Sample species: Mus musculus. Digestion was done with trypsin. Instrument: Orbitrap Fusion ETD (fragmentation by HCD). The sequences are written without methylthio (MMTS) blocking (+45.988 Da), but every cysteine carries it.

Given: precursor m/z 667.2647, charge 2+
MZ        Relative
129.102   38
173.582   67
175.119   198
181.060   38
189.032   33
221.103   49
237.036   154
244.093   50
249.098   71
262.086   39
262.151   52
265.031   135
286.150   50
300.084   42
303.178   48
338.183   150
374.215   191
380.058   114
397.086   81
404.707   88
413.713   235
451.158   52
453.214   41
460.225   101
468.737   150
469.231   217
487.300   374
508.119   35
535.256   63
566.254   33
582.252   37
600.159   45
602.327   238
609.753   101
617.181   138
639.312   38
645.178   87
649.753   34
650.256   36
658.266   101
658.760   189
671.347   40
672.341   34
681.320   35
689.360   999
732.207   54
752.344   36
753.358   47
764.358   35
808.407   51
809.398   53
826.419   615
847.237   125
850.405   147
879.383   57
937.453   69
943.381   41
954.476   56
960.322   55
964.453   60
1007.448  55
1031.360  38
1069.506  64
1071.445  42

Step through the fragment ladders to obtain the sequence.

The uncharged mass of the precursor at m/z 667.2647 (2+) is 1332.515 Da.

y series, read from the C-terminus, starting from water plus a proton (19.018):
y1 175.119: +156.101 = R
y2 303.178: +128.059 = Q
y3 374.215: +71.037 = A
y4 487.300: +113.085 = L/I
y5 602.327: +115.027 = D
y6 689.360: +87.033 = S
y7 826.419: +137.059 = H
y8 954.476: +128.057 = Q
y9 1069.506: +115.030 = D
Step from the last y ion to MH+: 264.02 = a gap that fits C(+45.99) + D (order open)

b ladder, starting at 1.007 for a proton, read from the N-terminus:
b2 265.031: +264.024 = a gap that fits C(+45.99) + D (order open)
b3 380.058: +115.027 = D
b4 508.119: +128.061 = Q
b5 645.178: +137.059 = H
b6 732.207: +87.029 = S
b7 847.237: +115.030 = D
b8 960.322: +113.085 = L/I
b9 1031.360: +71.038 = A
Between the last b ion and the whole peptide (MH+ - H2O): 284.15 = a gap that fits Q + R (order open)

What the steps support is [264.024]DQHSDLAQR; they leave the rest open. Each L may be isoleucine.

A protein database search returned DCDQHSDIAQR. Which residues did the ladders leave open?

264.024: DC[+45.9877], 264.024 by calculation
Calculated mass 1332.519 Da; observed 1332.515 Da.

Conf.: very strong
Annotated peaks: y1 = 175.119; a2 = 237.036; internal DQ = 244.093; b2 = 265.031; y2-NH3 = 286.150; y2 = 303.178; y3 = 374.215; b3 = 380.058; y7-H2O++ = 404.707; y7++ = 413.713; internal HSDI = 453.214; y8-H2O++ = 468.737; y8-NH3++ = 469.231; y4 = 487.300; b4 = 508.119; y9++ = 535.256; y5 = 602.327; y10++ = 609.753; a5 = 617.181; b5 = 645.178; prec-H2O++ = 658.266; prec-NH3++ = 658.760; y6-H2O = 671.347; y6 = 689.360; b6 = 732.207; y7-H2O = 808.407; y7-NH3 = 809.398; y7 = 826.419; b7 = 847.237; y8-NH3 = 937.453; y8 = 954.476; b8 = 960.322; b9 = 1031.360; y9 = 1069.506